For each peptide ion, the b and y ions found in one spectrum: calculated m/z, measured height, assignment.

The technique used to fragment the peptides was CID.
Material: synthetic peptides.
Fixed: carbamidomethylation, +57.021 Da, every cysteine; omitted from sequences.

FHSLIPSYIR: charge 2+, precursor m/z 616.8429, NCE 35
175.119 2 y1
285.135 506 b2
288.203 6 y2
299.671 2 b5^2
318.179 3 y5^2
348.197 15 b6^2
372.167 102 b3
374.721 4 y6^2
431.263 3 y7^2
451.266 14 y3
473.245 2 b8^2
485.251 88 b4
538.298 17 y4
543.309 130 y9^2
598.335 578 b5
635.351 789 y5
695.388 6 b6
748.435 227 y6
782.420 5 b7
861.519 221 y7
945.483 9 b8
948.551 999 y8
1058.567 15 b9
1085.610 5 y9

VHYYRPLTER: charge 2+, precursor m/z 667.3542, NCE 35
237.135 659 b2
304.162 54 y2
308.177 4 y5^2
360.185 5 b5^2
400.198 560 b3
405.209 55 y3
465.253 29 b7^2
467.759 63 y7^2
515.777 10 b8^2
518.293 27 y4
549.291 328 y8^2
563.261 91 b4
580.298 91 b9^2
615.346 875 y5
617.820 354 y9^2
719.362 434 b5
771.447 45 y6
816.415 27 b6
929.499 68 b7
934.510 75 y7
1030.547 49 b8
1097.574 121 y8
1159.589 999 b9
1234.633 4 y9

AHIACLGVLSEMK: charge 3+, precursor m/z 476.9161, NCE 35
147.113 13 y1
197.116 3 b4^2
204.102 17 y3^2
209.103 9 b2
277.131 26 b5^2
278.153 55 y2
304.160 185 y5^2
322.187 16 b3
333.673 999 b6^2
353.694 85 y6^2
362.184 680 b7^2
393.224 17 b4
407.196 85 y3
411.718 836 b8^2
468.260 631 b9^2
494.228 476 y4
511.776 145 b10^2
553.255 86 b5
554.280 49 y10^2
576.298 66 b11^2
607.312 721 y5
610.823 45 y11^2
641.818 42 b12^2
666.339 356 b6
679.352 17 y12^2
706.380 128 y6
723.361 244 b7
763.402 151 y7
822.429 237 b8
876.486 5 y8
935.513 3 b9
1151.588 4 b11
1220.638 2 y11

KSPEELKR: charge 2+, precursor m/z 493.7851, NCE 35
175.119 382 y1
216.134 62 b2
273.174 6 y4^2
286.140 101 b5^2
303.214 204 y2
313.187 60 b3
386.222 75 y6^2
406.729 116 b7^2
416.298 193 y3
429.738 999 y7^2
442.230 183 b4
545.341 76 y4
571.272 62 b5
674.383 303 y5
684.356 276 b6
771.436 90 y6
812.451 226 b7
858.468 267 y7

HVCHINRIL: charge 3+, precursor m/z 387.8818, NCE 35
132.102 20 y1
199.086 5 b3^2
201.147 1 y3^2
237.135 89 b2
245.186 33 y2
258.169 9 y4^2
267.616 313 b4^2
314.711 144 y5^2
324.158 122 b5^2
381.179 2 b6^2
383.240 1 y6^2
397.165 30 b3
401.287 62 y3
459.230 144 b7^2
463.255 301 y7^2
512.790 323 y8^2
515.330 999 y4
534.224 500 b4
628.414 324 y5
647.308 5 b5
761.351 1 b6
765.473 27 y6
917.452 1 b7
925.504 1 y7

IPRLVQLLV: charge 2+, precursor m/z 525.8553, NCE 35
211.144 3 b2
231.170 52 y2
344.254 17 y3
354.232 30 b6^2
367.245 21 b3
410.774 501 b7^2
420.787 3 y7^2
467.316 999 b8^2
469.313 19 y8^2
472.313 27 y4
480.329 15 b4
571.381 1 y5
579.398 42 b5
684.465 4 y6
707.456 98 b6
820.540 312 b7
840.567 6 y7
933.624 34 b8
937.619 6 y8

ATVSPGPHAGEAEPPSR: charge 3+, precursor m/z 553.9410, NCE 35
173.092 42 b2
175.119 3 y1
180.106 1 y3^2
228.632 24 y4^2
262.151 3 y2
272.160 19 b3
293.153 1 y5^2
328.672 3 y6^2
359.193 147 b4
359.204 147 y3
374.193 1 b8^2
438.222 8 b10^2
456.245 152 b5
456.257 152 y4
457.222 47 y9^2
502.743 13 b11^2
513.267 6 b6
525.752 6 y10^2
538.262 18 b12^2
574.278 19 y11^2
585.299 30 y5
602.783 179 b13^2
602.789 179 y12^2
610.320 1 b7
651.310 684 b14^2
651.315 684 y13^2
656.336 14 y6
694.831 999 y14^2
699.836 4 b15^2
743.352 1 b16^2
744.365 939 y15^2
747.378 11 b8
794.889 12 y16^2
818.416 2 b9
842.400 14 y8
875.437 2 b10
913.437 8 y9
1004.480 3 b11
1075.517 1 b12
1204.559 7 b13
1204.571 7 y12

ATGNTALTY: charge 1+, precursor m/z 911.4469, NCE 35
283.129 12 y2
344.156 25 b4
396.213 17 y3
445.204 49 b5
467.250 18 y4
516.241 104 b6
568.298 60 y5
629.325 266 b7
682.341 8 y6
730.373 999 b8
739.362 48 y7
840.410 18 y8

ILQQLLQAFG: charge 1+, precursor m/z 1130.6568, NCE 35
355.234 11 b3
422.203 2 y4
483.293 23 b4
535.287 3 y5
596.377 55 b5
648.372 11 y6
709.461 100 b6
776.430 11 y7
837.519 162 b7
904.489 15 y8
908.556 583 b8
1017.573 3 y9
1055.625 999 b9